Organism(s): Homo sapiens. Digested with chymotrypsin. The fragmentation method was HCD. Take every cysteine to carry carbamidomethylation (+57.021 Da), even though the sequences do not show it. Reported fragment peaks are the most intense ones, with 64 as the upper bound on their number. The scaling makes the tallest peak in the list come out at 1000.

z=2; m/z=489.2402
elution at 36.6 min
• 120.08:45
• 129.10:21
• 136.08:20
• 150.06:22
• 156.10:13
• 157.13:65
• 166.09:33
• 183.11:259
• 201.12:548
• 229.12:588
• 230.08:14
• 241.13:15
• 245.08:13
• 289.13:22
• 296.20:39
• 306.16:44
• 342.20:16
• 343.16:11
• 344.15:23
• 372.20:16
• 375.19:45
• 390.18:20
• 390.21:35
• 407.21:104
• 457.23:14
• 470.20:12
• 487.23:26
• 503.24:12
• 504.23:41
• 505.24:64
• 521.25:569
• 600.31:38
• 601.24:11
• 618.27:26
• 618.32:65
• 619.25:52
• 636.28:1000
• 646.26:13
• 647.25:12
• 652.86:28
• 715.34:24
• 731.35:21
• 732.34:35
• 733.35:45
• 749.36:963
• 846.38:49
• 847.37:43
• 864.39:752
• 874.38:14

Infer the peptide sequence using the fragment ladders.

Precursor: m/z 489.2402; charge: 2+; neutral mass: 976.466 Da.

y series (read from the C-terminus; start 19.018, water plus a proton):
y1 150.06: +131.04 = M
y2 306.16: +156.10 = R
y3 407.21: +101.05 = T
y4 521.25: +114.04 = N
y5 636.28: +115.03 = D
y6 749.36: +113.08 = L/I
y7 864.39: +115.03 = D
Gap from the last y ion to MH+: 113.08 = L/I

b series, read from the N-terminus, beginning at a proton (1.007):
b2 229.12: +228.11 = maybe D + L/I, or E + V, or M + P; order not shown
b3 342.20: +113.08 = L/I
b4 457.23: +115.03 = D

The peptide matched here is LDIDNTRM; its mass is calculated as 976.465 Da. The steps do not tell L from I, so the letters chosen there are not shown by the ladders.

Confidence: 99%
Peak annotations: [(150.06, "y_1"), (201.12, "a_2"), (229.12, "b_2"), (230.08, "DN internal"), (289.13, "y_2-NH3"), (306.16, "y_2"), (342.20, "b_3"), (343.16, "IDN internal"), (344.15, "DID internal"), (372.20, "NTR internal"), (375.19, "y_6^2"), (390.18, "y_3-NH3"), (407.21, "y_3"), (457.23, "b_4"), (487.23, "DNTR internal"), (503.24, "y_4-H2O"), (504.23, "y_4-NH3"), (521.25, "y_4"), (618.27, "y_5-H2O"), (619.25, "y_5-NH3"), (636.28, "y_5"), (731.35, "y_6-H2O"), (732.34, "y_6-NH3"), (749.36, "y_6"), (846.38, "y_7-H2O"), (847.37, "y_7-NH3"), (864.39, "y_7")]